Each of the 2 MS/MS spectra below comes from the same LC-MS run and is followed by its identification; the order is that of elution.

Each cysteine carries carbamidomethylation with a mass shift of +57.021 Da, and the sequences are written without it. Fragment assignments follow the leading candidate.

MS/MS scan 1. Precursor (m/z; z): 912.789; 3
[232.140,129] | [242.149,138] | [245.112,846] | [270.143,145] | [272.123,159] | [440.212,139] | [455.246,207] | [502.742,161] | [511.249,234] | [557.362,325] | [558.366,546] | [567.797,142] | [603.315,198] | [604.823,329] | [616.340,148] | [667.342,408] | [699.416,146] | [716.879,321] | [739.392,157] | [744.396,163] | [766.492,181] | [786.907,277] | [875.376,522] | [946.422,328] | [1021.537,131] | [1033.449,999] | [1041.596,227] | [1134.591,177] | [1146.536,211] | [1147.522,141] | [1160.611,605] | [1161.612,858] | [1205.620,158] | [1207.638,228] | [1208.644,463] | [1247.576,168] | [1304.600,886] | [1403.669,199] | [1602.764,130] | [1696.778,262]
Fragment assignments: 232.140 (y2+), 875.376 (y8+), 946.422 (y9+), 1033.449 (y10+), 1146.536 (y11+), 1247.576 (y12+), 1304.600 (y13+), 1403.669 (y14+), 1602.764 (y16+), 511.249 (b10++), 1134.591 (b11+), 567.797 (b11++), 1205.620 (b12+), 603.315 (b12++), 667.342 (b13++), 716.879 (b14++), 502.742 (b10-NH3++), 786.907 (b16-H2O++)
Suggested sequence: HAKPISDSNAIAQVGTISAGNDEEVGR
Est. probability: 90%
Bond coverage: 11 of 26 | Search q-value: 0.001 | Observed mass: 2735.345 Da

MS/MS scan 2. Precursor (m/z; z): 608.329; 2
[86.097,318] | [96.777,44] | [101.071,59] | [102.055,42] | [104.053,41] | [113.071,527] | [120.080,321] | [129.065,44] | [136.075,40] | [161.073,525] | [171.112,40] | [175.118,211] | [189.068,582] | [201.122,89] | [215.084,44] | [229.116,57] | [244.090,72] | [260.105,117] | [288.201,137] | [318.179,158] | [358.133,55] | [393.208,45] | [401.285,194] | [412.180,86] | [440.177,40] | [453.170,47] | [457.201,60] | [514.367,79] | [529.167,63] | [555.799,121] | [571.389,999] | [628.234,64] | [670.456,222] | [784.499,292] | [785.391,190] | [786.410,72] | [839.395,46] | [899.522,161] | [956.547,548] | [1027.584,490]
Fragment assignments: 175.118 (y1+), 288.201 (y2+), 401.285 (y3+), 514.367 (y4+), 571.389 (y5+), 670.456 (y6+), 784.499 (y7+), 899.522 (y8+), 956.547 (y9+), 1027.584 (y10+), 189.068 (b2+), 260.105 (b3+), 529.167 (b6-NH3+), 628.234 (b7-NH3+), 161.073 (a2+), 101.071 (internal AG-CO), 129.065 (internal AG), 171.112 (internal GL), 244.090 (internal AGD), 358.133 (internal AGDN), 86.097 (immonium L/I), 104.053 (immonium M)
Suggested sequence: GMAGDNVGLLLR
Est. probability: 99%
Bond coverage: 10 of 11 | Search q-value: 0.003 | Observed mass: 1214.643 Da

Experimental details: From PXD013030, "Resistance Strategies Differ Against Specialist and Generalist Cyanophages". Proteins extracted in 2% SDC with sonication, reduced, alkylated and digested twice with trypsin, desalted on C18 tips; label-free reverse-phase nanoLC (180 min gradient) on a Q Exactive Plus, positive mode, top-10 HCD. Sample conditions: organism: Synechococcus; treatment: cyanophage infection. Digest: trypsin. Fragmentation by HCD.